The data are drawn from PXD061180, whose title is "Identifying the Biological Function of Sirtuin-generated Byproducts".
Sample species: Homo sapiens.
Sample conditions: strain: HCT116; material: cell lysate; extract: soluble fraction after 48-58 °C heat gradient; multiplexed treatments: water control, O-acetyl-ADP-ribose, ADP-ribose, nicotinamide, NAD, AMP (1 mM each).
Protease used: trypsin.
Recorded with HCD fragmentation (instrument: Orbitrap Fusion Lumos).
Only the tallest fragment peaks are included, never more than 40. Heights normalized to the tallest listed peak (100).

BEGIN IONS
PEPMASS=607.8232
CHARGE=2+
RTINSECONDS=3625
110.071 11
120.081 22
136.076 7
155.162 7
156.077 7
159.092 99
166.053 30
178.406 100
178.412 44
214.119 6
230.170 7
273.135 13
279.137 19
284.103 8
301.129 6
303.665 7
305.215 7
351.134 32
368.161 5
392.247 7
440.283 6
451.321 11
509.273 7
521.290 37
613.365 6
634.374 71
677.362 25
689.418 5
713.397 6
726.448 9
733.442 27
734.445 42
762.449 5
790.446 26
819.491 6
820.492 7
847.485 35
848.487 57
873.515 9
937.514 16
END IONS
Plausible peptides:
#1 (tmtpro)-SELVNWY: fairly confident
Formula: C51[13C]7H84N10[15N]2O16; Theoretical neutral mass: 1213.6304 Da; Precursor mass error: +1.2 ppm; Intensity explained: 35%; Protein: DNA replication licensing factor MCM6 (MCM6, Q14566); Location: 746-752; Species: Homo sapiens
Assigned peaks: 136.076 -> Imm-Y | 159.092 -> Imm-W | 305.215 -> intact tag | 368.161 -> y2 | 392.247 -> b1 | 521.290 -> b2 | 634.374 -> b3 | 733.442 -> b4 | 819.491 -> a5 | 847.485 -> b5